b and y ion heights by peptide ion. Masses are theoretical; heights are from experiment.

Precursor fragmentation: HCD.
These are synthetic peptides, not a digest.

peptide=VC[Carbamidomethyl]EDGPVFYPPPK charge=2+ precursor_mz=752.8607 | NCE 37
-----
- (147.113 3) y1
- (244.166 20) y2
- (260.106 15) b2
- (341.218 51) y3
- (389.149 1) b3
- (438.271 100) y4
- (472.766 1) y8^2+
- (504.176 1) b4
- (561.197 1) b5
- (601.334 7) y5
- (658.250 1) b6
- (748.403 4) y6
- (757.319 1) b7
- (847.471 1) y7
- (904.387 1) b8
- (944.524 4) y8
- (1001.545 4) y9
- (1116.572 3) y10
- (1245.615 2) y11
- (1405.646 1) y12
-----

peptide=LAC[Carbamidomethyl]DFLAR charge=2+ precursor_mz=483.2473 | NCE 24
-----
- (175.119 4) y1
- (185.128 36) b2
- (246.156 8) y2
- (253.658 1) y4^2+
- (345.159 9) b3
- (359.240 8) y3
- (391.187 51) y6^2+
- (426.705 11) y7^2+
- (460.186 3) b4
- (506.309 17) y4
- (607.254 2) b5
- (621.336 34) y5
- (720.339 1) b6
- (781.366 100) y6
- (791.376 1) b7
- (852.403 40) y7
-----

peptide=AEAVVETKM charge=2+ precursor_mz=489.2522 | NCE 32
-----
- (150.058 23) y1
- (201.087 100) b2
- (272.124 59) b3
- (278.153 23) y2
- (371.193 10) b4
- (379.201 39) y3
- (508.244 21) y4
- (607.312 54) y5
- (706.380 21) y6
- (777.417 55) y7
- (906.460 6) y8
-----

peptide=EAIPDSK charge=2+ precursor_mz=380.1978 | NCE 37
-----
- (147.113 31) y1
- (201.087 14) b2
- (223.616 8) y4^2+
- (234.145 100) y2
- (349.172 30) y3
- (446.225 52) y4
- (559.309 1) y5
-----

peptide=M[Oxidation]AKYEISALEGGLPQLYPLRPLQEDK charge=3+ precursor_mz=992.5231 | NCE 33
-----
- (147.113 22) y1
- (219.080 25) b2
- (262.140 24) y2
- (347.175 13) b3
- (510.238 19) b4
- (512.263 15) b9^2+
- (548.311 30) y9^2+
- (605.295 16) b11^2+
- (629.843 14) y10^2+
- (639.281 18) b5
- (729.378 22) y6
- (752.365 23) b6
- (798.941 96) y13^2+
- (839.397 19) b7
- (910.434 30) b8
- (1023.518 19) b9
- (1095.616 100) y9
- (1112.602 23) y20^2+
- (1258.679 49) y10
- (1266.604 19) b12
- (1371.763 31) y11
- (1379.688 18) b13
- (1596.874 82) y13
-----

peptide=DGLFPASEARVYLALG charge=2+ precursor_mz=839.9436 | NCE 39
-----
- (173.056 16) b2
- (189.123 22) y2
- (260.160 2) y3
- (286.140 94) b3
- (433.208 4) b4
- (791.477 4) y7
- (862.515 24) y8
- (991.557 6) y9
- (1044.511 4) b10
- (1078.589 17) y10
- (1149.626 16) y11
- (1246.679 100) y12
- (1306.643 3) b12
- (1393.747 3) y13
-----

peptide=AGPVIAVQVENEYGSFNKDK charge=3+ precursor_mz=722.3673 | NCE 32
-----
- (129.066 19) b2
- (147.113 22) y1
- (226.119 89) b3
- (262.140 32) y2
- (325.187 91) b4
- (390.235 16) y3
- (438.271 36) b5
- (479.735 11) y8^2+
- (504.278 46) y4
- (509.308 18) b6
- (601.278 13) y10^2+
- (608.377 33) b7
- (651.346 18) y5
- (665.799 13) y11^2+
- (715.333 28) y12^2+
- (736.435 4) b8
- (738.378 22) y6
- (779.363 49) y13^2+
- (795.400 82) y7
- (828.897 58) y14^2+
- (864.415 100) y15^2+
- (920.957 97) y16^2+
- (958.463 65) y8
- (970.492 47) y17^2+
- (1019.018 5) y18^2+
- (1087.505 20) y9
- (1201.548 43) y10
- (1330.591 60) y11
- (1429.659 44) y12
- (1557.718 11) y13
- (1656.786 4) y14
-----

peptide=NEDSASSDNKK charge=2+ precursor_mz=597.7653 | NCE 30
-----
- (147.113 67) y1
- (244.093 54) b2
- (275.208 6) y2
- (359.120 18) b3
- (389.251 7) y3
- (418.709 7) y8^2+
- (476.223 24) y9^2+
- (504.278 6) y4
- (540.744 13) y10^2+
- (591.310 16) y5
- (678.342 48) y6
- (749.379 38) y7
- (836.411 42) y8
- (951.438 100) y9
-----

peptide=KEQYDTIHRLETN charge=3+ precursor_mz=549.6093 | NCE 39
-----
- (133.061 100) y1
- (234.108 21) y2
- (258.145 11) b2
- (385.201 15) y6^2+
- (386.203 11) b3
- (441.743 3) y7^2+
- (549.267 11) b4
- (549.781 3) y9^2+
- (586.296 9) b9^2+
- (631.312 3) y10^2+
- (632.336 34) y5
- (664.294 20) b5
- (707.360 10) b11^2+
- (765.341 15) b6
- (769.395 78) y6
- (878.425 3) b7
- (882.479 13) y7
- (983.527 13) y8
- (1015.484 4) b8
- (1098.554 10) y9
- (1261.617 4) y10
-----

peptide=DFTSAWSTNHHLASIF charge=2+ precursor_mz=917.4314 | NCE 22
-----
- (166.086 11) y1
- (263.103 6) b2
- (279.170 7) y2
- (437.239 7) y4
- (522.219 8) b5
- (656.825 7) y11^2+
- (687.382 7) y6
- (699.315 17) b12^2+
- (708.299 11) b6
- (734.834 79) b13^2+
- (735.860 9) y13^2+
- (778.350 70) b14^2+
- (786.384 19) y14^2+
- (834.892 100) b15^2+
- (859.918 28) y15^2+
- (1126.564 25) y10
- (1312.643 15) y11
-----